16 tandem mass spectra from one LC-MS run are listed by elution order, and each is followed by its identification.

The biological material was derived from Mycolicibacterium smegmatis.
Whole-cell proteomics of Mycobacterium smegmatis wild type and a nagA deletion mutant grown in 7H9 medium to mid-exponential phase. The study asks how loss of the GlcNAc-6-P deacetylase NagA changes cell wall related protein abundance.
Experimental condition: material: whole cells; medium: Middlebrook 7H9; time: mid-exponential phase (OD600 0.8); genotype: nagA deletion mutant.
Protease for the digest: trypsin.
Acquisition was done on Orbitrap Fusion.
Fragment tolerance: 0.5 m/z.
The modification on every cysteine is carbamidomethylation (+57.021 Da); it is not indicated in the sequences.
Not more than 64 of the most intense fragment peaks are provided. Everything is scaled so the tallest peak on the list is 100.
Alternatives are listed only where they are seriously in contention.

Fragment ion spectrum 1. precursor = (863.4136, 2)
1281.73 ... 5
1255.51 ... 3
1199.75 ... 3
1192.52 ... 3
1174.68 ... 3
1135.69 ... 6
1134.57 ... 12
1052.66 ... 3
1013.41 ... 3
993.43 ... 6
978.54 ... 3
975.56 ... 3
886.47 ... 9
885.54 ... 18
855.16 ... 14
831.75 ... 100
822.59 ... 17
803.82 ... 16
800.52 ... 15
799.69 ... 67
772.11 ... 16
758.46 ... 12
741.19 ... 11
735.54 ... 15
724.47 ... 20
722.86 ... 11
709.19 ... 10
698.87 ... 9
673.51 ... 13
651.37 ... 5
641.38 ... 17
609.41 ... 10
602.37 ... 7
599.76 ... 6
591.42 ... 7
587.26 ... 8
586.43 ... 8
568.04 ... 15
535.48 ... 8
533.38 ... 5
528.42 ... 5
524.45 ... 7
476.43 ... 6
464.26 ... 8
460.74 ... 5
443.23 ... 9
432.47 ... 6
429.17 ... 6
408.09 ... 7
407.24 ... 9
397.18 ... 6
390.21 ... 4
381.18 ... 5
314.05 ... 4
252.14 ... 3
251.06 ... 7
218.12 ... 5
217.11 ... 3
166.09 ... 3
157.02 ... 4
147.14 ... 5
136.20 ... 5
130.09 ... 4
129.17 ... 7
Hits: {"LHRPM[Oxidation]PHPSEM[Oxidation]YAK": "99%"}
Calculated mass: 1724.8127 Da; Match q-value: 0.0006; Taxon: Mycolicibacterium smegmatis
Ion assignments: y1-H2O 129.17 | imm Y 136.20 | y1 147.14 | y2 218.12 | b2 251.06 | y3 381.18 | b3-NH3 390.21 | b3 407.24 | b7++ 443.23 | a4 476.43 | y4 528.42 | b5 651.37 | b11++ 673.51 | b7 885.54 | b7 isotope 886.47 | y8 978.54

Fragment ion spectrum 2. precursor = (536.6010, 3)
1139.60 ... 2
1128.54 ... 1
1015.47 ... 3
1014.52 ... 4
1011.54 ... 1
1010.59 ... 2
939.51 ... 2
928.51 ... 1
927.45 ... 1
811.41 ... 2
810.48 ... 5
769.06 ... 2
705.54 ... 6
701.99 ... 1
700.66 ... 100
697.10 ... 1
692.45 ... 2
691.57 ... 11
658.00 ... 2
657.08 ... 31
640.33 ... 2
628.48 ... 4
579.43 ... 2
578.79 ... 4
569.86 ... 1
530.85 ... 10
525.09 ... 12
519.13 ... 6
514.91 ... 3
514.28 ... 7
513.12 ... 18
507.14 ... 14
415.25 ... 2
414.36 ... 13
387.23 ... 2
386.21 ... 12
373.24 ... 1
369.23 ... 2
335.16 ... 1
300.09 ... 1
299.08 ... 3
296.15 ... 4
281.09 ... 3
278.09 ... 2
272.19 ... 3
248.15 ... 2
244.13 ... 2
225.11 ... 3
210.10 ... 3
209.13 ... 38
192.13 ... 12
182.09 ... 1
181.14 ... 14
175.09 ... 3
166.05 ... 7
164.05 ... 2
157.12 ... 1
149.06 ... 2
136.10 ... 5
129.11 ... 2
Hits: {"AHSGVEAEGLRDNPR": "99%"}
Calculated mass: 1606.7812 Da; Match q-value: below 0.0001; Taxon: Mycolicibacterium smegmatis
Ion assignments: y1 175.09 | a2 181.14 | b2-NH3 192.13 | b2 209.13 | y2 272.19 | b3-H2O 278.09 | b3 296.15 | y3 386.21 | y3 isotope 387.23 | y7++ 414.36 | y14-H2O+++ 507.14 | y14+++ 513.12 | precursor-H2O+++ 530.85 | y10++ 578.79 | y11++ 628.48 | y12++ 657.08 | y13-H2O++ 691.57 | y13++ 700.66 | y14++ 769.06 | y9-NH3 1010.59 | y9-NH3 isotope 1011.54

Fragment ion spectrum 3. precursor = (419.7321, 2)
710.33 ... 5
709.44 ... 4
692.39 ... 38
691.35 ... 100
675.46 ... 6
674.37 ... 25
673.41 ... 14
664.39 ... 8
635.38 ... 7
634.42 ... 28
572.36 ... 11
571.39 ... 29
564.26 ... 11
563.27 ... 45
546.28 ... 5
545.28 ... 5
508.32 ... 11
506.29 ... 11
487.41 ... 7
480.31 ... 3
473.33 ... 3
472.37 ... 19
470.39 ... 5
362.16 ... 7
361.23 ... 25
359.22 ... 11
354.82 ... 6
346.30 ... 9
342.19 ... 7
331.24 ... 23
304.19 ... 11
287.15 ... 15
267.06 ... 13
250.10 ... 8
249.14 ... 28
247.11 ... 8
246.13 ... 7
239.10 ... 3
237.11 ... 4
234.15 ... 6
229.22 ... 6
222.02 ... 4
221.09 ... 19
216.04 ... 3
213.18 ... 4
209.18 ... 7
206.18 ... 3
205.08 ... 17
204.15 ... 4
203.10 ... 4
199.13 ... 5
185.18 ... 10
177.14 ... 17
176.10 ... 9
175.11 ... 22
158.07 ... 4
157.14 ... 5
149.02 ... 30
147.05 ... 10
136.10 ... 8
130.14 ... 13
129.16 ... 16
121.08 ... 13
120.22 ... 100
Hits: {"FGFRPSK": "99%"}
Calculated mass: 837.4497 Da; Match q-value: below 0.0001; Taxon: Mycolicibacterium smegmatis
Ion assignments: y1-H2O 129.16 | y1 147.05 | a2 177.14 | b2 205.08 | y2 234.15 | y3 331.24 | y6++ 346.30 | y4-NH3 470.39 | a4 480.31 | y4 487.41 | b4 508.32 | y5 634.42 | y5 isotope 635.38 | a6 664.39 | y6-H2O 673.41 | b6-H2O or y6-NH3 674.37 | y6 691.35

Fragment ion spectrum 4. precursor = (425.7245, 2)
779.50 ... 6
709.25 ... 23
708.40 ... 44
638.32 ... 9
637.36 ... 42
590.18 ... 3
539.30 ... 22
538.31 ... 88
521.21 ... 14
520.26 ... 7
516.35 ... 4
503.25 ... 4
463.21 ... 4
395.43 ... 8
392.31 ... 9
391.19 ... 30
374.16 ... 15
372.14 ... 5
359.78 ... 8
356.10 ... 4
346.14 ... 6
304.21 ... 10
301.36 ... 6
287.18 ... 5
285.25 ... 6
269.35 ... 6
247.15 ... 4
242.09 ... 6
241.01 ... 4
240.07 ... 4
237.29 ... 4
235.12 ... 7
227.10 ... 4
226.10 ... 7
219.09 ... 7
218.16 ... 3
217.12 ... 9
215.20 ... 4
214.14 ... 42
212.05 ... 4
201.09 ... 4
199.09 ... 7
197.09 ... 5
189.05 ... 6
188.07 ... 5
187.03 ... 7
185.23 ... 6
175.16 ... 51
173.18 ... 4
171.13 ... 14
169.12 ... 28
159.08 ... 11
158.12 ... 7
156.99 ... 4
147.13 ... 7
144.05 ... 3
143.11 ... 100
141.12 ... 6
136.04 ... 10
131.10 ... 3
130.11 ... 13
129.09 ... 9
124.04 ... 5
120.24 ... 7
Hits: {"AAAVFSER": "99%"}
Calculated mass: 849.4345 Da; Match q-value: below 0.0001; Taxon: Mycolicibacterium smegmatis
Ion assignments: imm F 120.24 | b2 143.11 | y1-NH3 158.12 | y1 175.16 | b3 214.14 | a4 285.25 | y2-NH3 287.18 | y2 304.21 | y3-NH3 374.16 | y3 391.19 | y3 isotope 392.31 | y4-H2O 520.26 | y4-NH3 521.21 | y4 538.31 | y4 isotope 539.30 | y5 637.36 | y5 isotope 638.32 | y6 708.40 | y6 isotope 709.25 | y7 779.50

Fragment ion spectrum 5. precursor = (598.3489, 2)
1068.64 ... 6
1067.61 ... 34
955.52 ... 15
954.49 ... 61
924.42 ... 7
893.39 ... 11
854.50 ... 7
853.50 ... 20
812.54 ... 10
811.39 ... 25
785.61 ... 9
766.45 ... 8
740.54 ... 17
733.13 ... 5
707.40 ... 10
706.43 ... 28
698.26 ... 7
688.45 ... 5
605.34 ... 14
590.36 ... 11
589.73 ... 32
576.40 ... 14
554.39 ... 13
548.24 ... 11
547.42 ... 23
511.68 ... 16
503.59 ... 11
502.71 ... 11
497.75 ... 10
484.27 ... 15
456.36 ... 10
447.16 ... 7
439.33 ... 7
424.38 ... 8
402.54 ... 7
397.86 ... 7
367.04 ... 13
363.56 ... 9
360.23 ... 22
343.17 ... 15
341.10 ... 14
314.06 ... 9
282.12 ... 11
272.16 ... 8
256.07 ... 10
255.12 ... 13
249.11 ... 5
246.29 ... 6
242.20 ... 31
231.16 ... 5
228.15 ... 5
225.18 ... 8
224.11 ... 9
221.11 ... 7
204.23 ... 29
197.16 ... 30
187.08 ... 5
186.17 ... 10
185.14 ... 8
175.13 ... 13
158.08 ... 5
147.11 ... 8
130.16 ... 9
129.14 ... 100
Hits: {"RLADAGAVVAPR": "90%"}
Calculated mass: 1194.6833 Da; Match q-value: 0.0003; Taxon: Mycolicibacterium smegmatis
Ion assignments: a1 129.14 | y1-NH3 158.08 | y1 175.13 | a2 242.20 | y2-NH3 255.12 | y2 272.16 | b3 341.10 | y3 343.17 | y4-H2O 424.38 | b4-NH3 439.33 | b4 456.36 | precursor-H2O++ 589.73 | y8 740.54 | b9 853.50 | b9 isotope 854.50 | b10 924.42

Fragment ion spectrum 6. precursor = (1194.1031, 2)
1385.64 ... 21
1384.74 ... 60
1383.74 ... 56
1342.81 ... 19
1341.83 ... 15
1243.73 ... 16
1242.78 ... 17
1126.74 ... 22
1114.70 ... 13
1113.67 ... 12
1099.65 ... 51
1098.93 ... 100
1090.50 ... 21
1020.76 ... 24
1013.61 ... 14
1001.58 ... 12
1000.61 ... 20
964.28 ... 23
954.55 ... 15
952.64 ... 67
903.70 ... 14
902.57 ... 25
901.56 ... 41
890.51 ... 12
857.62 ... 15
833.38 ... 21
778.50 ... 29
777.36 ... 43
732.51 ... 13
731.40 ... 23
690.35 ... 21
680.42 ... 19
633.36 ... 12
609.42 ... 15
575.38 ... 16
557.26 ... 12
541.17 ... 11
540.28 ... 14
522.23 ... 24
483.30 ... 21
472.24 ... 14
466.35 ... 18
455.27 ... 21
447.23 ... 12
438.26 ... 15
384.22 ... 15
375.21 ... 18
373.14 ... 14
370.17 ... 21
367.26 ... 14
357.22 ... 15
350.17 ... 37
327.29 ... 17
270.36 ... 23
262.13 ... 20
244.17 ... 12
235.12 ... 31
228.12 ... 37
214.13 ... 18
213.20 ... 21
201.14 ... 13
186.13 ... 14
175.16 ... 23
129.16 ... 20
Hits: {"IVVGDPHDPDTDLGPLISYAHR": "90%"}
Calculated mass: 2386.1917 Da; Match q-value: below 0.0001
Ion assignments: y1 175.16 | b2 213.20 | b5-H2O 466.35 | y5 633.36 | a7 690.35 | b8 833.38 | y17++ 952.64 | y9 1013.61 | y10 1126.74 | y12 1342.81

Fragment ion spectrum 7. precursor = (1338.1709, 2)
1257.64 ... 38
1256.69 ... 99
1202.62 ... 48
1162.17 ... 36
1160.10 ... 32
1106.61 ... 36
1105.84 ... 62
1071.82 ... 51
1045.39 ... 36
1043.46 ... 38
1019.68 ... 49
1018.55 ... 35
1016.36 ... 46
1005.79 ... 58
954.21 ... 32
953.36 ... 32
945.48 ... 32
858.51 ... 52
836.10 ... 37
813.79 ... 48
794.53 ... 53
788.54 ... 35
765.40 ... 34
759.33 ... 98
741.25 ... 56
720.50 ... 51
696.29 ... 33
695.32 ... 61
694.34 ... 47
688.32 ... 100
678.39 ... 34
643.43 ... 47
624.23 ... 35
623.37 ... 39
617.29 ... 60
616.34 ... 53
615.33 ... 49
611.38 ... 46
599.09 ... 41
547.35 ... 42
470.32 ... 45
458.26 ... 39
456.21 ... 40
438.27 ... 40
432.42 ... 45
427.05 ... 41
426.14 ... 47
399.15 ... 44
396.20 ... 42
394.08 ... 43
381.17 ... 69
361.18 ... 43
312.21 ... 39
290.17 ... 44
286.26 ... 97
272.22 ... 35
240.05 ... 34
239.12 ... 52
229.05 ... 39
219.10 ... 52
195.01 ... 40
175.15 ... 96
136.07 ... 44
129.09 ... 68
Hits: {"DLGLAM[Oxidation]AAVSSTGASAPLGSHAAEIYAK": "99%"}
Calculated mass: 2674.3272 Da; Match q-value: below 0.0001; Taxon: Mycolicibacterium smegmatis
Ion assignments: y1-H2O 129.09 | imm Y 136.07 | b2 229.05 | b3 286.26 | y3 381.17 | b4 399.15 | b5 470.32 | b6 617.29 | y5 623.37 | b7 688.32 | y6 694.34 | b8 759.33 | y7 765.40 | b9 858.51 | b10 945.48 | y12 1256.69 | y12 isotope 1257.64

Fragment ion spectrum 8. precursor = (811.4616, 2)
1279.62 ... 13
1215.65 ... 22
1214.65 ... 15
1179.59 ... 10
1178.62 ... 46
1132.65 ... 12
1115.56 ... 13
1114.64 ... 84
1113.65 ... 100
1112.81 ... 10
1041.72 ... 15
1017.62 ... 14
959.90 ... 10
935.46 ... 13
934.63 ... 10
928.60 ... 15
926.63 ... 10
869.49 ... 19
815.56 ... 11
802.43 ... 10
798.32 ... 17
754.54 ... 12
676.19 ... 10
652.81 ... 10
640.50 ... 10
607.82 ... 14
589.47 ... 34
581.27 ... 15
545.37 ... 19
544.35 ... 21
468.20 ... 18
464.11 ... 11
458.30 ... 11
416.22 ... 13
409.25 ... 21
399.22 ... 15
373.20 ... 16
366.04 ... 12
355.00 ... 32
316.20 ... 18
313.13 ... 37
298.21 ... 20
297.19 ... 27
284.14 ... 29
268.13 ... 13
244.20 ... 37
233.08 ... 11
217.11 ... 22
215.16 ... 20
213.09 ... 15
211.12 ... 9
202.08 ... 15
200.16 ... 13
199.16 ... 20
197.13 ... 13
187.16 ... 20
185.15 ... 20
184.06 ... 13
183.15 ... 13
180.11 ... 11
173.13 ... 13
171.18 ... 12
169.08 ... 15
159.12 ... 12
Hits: {"ILPDAAIINAATVDPK": "90%"}
Calculated mass: 1620.9087 Da; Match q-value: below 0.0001; Taxon: Mycolicibacterium smegmatis
Ion assignments: a2 199.16 | y2 244.20 | y4 458.30 | b6 581.27 | precursor-H2O++ 802.43 | y8 815.56 | y9 928.60 | y10 1041.72 | y11 1112.81

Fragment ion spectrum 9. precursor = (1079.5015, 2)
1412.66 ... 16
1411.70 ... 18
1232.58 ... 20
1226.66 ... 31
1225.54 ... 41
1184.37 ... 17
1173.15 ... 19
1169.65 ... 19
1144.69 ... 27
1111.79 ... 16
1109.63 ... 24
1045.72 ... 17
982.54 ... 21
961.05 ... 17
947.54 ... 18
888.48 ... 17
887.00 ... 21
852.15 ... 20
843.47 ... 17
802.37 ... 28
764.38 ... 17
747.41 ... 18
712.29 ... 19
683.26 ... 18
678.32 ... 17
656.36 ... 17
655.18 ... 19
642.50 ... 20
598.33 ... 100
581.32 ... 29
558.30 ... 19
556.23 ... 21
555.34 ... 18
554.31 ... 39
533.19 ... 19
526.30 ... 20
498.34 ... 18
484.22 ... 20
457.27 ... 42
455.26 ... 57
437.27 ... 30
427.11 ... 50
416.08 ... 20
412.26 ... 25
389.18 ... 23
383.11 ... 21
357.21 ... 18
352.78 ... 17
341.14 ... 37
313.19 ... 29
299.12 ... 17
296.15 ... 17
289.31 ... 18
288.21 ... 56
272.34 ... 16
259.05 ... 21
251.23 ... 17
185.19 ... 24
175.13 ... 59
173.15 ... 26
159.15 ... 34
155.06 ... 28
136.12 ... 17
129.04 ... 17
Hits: {"GGPGWVEWGGCGM[Oxidation]VNPNVLR": "90%"}
Calculated mass: 2156.9884 Da; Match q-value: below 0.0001; Taxon: Mycolicibacterium smegmatis
Ion assignments: imm W 159.15 | y1 175.13 | y2 288.21 | b5-H2O 437.27 | b5 455.26 | a6 526.30 | b6 554.31 | b6 isotope 555.34 | y5-NH3 581.32 | y5 598.33 | b7 683.26 | y6 712.29 | y11 1232.58

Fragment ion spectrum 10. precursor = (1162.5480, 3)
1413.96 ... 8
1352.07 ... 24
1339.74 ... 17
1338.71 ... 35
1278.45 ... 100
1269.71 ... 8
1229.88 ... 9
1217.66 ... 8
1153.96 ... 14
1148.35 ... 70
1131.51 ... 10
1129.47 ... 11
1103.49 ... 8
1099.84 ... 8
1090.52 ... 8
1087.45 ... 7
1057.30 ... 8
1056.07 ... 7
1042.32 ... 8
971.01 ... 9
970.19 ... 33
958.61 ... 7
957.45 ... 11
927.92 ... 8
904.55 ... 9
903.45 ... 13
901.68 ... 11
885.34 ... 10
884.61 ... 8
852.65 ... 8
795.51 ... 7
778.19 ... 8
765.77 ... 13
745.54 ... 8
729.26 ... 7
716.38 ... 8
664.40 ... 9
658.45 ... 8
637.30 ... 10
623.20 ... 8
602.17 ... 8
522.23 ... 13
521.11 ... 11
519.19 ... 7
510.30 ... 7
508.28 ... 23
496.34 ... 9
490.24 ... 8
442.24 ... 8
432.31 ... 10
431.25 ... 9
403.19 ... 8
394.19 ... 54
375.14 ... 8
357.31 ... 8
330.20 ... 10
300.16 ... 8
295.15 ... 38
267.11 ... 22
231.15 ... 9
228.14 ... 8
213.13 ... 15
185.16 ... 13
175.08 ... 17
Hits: {"M[Oxidation]FVQDM[Oxidation]FPYPSGDGLHVGHPLGYIATDVYAR": "99%"}
Calculated mass: 3484.6220 Da; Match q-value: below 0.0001; Taxon: Mycolicibacterium smegmatis
Ion assignments: y1 175.08 | y2-H2O 228.14 | a2 267.11 | b2 295.15 | b3 394.19 | y4-H2O 490.24 | y4 508.28 | b4 522.23 | y5 623.20 | b5 637.30 | y22+++ 765.77 | y7 795.51 | y24+++ 852.65 | y16++ 885.34 | y25+++ 901.68 | b16++ 927.92 | y18++ 970.19 | y20++ 1056.07 | y21-H2O++ 1090.52 | y21++ 1099.84 | y22++ 1148.35 | y23++ 1229.88 | y24++ 1278.45 | y12 1338.71 | y12 isotope 1339.74 | y25++ 1352.07

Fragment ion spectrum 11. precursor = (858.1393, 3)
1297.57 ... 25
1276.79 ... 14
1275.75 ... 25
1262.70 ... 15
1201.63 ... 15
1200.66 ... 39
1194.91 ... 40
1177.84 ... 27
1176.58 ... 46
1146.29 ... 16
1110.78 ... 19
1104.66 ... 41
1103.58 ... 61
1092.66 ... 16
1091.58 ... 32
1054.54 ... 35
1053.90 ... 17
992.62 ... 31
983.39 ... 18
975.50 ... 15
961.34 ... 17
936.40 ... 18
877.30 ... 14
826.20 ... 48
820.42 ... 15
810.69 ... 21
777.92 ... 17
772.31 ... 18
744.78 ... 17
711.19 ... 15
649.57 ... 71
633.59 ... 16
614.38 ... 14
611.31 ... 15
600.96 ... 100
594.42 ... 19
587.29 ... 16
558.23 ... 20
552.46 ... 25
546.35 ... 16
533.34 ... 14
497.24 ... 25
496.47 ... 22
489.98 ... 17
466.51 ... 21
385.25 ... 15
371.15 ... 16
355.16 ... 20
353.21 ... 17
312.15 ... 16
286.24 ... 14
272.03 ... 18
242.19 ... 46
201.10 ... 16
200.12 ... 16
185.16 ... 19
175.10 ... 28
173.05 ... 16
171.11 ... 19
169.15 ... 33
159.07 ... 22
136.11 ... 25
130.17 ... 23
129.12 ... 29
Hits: {"IAPAIWGRPVDVPPPGEYVALGAAR": "99%"}
Calculated mass: 2571.3962 Da; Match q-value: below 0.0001; Taxon: Mycolicibacterium smegmatis
Ion assignments: imm Y 136.11 | imm W 159.07 | y1 175.10 | b2 185.16 | b4 353.21 | y11++ 552.46 | y6 558.23 | y12++ 600.96 | y13++ 649.57 | y8 820.42 | b17++ 877.30 | y19++ 961.34 | y20++ 1054.54 | b21-H2O++ or b21-NH3++ 1091.58 | y11 1103.58 | y11 isotope 1104.66 | y21++ 1110.78 | y22++ 1146.29 | b11 1176.58 | y23++ 1194.91 | y12 1200.66 | y12 isotope 1201.63 | b12 1275.75 | b12 isotope 1276.79 | y13 1297.57

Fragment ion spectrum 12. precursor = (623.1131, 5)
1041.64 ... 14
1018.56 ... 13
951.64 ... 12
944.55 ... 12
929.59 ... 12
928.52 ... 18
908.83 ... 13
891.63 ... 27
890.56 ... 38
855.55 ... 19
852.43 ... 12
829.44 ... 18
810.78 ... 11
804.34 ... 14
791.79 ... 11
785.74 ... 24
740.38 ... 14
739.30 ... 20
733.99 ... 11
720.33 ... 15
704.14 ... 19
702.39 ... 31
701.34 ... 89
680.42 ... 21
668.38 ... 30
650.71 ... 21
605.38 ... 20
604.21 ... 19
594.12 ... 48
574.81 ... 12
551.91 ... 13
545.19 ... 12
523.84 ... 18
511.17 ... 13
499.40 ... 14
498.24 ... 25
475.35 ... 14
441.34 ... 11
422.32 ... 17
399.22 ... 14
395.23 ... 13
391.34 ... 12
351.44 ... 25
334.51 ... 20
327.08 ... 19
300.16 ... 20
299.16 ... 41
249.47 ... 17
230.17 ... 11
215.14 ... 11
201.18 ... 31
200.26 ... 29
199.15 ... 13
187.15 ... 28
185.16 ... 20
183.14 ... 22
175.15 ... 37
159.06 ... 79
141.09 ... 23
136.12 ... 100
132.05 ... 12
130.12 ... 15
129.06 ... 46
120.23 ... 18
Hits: {"YYEGFSNATLWPLYHDLIVKPEYHR": "90%"}
Calculated mass: 3110.5290 Da; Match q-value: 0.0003; Taxon: Mycolicibacterium smegmatis
Ion assignments: imm F 120.23 | imm Y 136.12 | imm W 159.06 | y1 175.15 | a2 299.16 | b2 327.08 | y3 475.35 | y14+++ 594.12 | y4 604.21 | y5 701.34 | y5 isotope 702.39 | y12++ 785.74 | y6 829.44 | y14++ 890.56 | y7 928.52 | y7 isotope 929.59 | y8 1041.64

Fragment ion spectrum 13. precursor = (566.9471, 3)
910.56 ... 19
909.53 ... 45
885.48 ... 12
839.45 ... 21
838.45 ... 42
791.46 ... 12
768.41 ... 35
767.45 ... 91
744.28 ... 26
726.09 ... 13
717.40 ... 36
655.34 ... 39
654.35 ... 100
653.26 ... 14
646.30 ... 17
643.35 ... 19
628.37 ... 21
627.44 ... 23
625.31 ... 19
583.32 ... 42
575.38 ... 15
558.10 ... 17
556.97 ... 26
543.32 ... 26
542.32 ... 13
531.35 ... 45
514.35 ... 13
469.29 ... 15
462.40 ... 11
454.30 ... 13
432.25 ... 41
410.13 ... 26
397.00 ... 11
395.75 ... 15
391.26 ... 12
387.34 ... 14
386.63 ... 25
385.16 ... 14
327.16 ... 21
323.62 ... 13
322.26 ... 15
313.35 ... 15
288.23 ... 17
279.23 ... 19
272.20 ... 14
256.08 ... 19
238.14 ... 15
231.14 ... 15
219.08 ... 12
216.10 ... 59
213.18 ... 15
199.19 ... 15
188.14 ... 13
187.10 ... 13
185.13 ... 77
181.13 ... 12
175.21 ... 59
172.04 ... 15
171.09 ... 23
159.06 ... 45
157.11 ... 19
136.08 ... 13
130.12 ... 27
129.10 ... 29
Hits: {"TNPSAATM[Oxidation]AALANFFR": "99%"}
Calculated mass: 1697.8195 Da; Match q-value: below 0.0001
Ion assignments: y1-H2O or b3++ 157.11 | y1 175.21 | a2 188.14 | b2 216.10 | y2 322.26 | b8++ 395.75 | y3 469.29 | b6 542.32 | y4 583.32 | b7-H2O 625.31 | b7 643.35 | y5 654.35 | y5 isotope 655.34 | y6 767.45 | y6 isotope 768.41 | y7 838.45 | y7 isotope 839.45 | y8 909.53 | y8 isotope 910.56

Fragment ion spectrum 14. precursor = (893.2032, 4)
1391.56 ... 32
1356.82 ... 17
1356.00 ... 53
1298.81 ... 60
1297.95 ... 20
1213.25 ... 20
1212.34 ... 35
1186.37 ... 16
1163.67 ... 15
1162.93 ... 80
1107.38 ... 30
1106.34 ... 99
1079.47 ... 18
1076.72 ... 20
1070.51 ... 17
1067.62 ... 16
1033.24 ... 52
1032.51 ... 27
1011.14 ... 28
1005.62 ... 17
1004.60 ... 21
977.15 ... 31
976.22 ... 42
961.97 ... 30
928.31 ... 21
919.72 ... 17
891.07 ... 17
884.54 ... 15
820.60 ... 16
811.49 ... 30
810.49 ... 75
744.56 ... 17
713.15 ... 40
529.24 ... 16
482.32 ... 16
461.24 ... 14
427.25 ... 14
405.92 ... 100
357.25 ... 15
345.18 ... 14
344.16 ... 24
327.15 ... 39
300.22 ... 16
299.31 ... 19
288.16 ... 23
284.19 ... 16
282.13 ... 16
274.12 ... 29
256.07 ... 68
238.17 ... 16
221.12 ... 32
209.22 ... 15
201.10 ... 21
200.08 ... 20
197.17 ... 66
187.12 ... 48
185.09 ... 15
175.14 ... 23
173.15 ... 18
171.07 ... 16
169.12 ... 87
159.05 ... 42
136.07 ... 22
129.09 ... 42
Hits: {"GESAPVFTADGDVLFLAVRPTEDDEKPPAALWR": "99%"}
Calculated mass: 3568.7838 Da; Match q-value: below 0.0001; Taxon: Mycolicibacterium smegmatis
Ion assignments: imm W 159.05 | b2-H2O 169.12 | y1 175.14 | b2 187.12 | b3-H2O 256.07 | b3 274.12 | b4-H2O 327.15 | y2-NH3 344.16 | y6++ 357.25 | y7++ 405.92 | y6 713.15 | y7 810.49 | y7 isotope 811.49 | y15++ 891.07 | y17++ 976.22 | b11 1032.51 | y9 1067.62 | y19++ 1106.34 | y20++ 1162.93 | y21++ 1212.34 | y24++ 1356.00 | y25++ 1391.56

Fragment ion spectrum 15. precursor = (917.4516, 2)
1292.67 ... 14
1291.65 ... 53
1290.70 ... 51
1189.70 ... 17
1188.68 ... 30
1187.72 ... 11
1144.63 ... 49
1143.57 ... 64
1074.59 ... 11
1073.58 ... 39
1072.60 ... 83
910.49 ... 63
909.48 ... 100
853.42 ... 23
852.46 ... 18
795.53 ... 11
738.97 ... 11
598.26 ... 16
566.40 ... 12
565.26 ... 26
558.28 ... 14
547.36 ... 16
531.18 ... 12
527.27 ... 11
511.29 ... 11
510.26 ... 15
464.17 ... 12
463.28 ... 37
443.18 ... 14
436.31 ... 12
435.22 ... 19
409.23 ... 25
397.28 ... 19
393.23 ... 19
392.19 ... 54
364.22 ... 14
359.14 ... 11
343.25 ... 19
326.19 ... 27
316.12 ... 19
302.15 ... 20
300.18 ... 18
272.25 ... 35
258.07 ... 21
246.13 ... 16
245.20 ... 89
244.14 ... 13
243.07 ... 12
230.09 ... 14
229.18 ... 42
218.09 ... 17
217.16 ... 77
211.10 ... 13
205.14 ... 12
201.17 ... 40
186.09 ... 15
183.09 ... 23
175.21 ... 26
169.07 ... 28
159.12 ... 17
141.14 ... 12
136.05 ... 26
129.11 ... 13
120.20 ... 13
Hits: {"EVAPFFAYGGFTGFAPR": "99%"}
Calculated mass: 1832.8886 Da; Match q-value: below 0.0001
Ion assignments: imm F 120.20 | imm Y 136.05 | y1 175.21 | a2 201.17 | b2-H2O 211.10 | b2 229.18 | y2 or a3 272.25 | b3 300.18 | y3 343.25 | b4 397.28 | y5 547.36 | y7 795.53 | y8 852.46 | y9 909.48 | y9 isotope 910.49 | y10 1072.60 | y10 isotope 1073.58 | y11 1143.57 | y11 isotope 1144.63 | y12 1290.70

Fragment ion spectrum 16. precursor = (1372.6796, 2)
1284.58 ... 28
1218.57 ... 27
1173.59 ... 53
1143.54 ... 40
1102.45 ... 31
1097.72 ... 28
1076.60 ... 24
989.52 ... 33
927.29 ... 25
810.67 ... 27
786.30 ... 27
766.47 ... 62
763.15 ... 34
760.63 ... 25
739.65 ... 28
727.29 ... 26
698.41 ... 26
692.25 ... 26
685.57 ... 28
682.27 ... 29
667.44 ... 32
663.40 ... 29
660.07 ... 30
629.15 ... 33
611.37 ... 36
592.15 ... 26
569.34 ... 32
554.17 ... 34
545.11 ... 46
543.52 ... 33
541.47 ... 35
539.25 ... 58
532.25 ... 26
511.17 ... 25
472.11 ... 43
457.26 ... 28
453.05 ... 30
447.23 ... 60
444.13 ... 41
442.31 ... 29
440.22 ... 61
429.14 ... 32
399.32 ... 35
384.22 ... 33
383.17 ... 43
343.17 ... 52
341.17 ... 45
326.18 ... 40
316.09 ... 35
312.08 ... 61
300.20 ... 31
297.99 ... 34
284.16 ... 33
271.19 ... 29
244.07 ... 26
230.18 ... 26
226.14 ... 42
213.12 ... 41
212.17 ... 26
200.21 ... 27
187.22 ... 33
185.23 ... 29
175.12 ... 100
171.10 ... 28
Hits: {"SGTPDVAGVVAM[Oxidation]ATAAGVAIENLADNSAR": "90%"}
Calculated mass: 2743.3447 Da; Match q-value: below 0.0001
Ion assignments: y1 175.12 | b4 343.17 | b5-H2O 440.22 | y4 447.23 | b6-H2O 539.25 | y9 989.52 | y10 1102.45 | y11 1173.59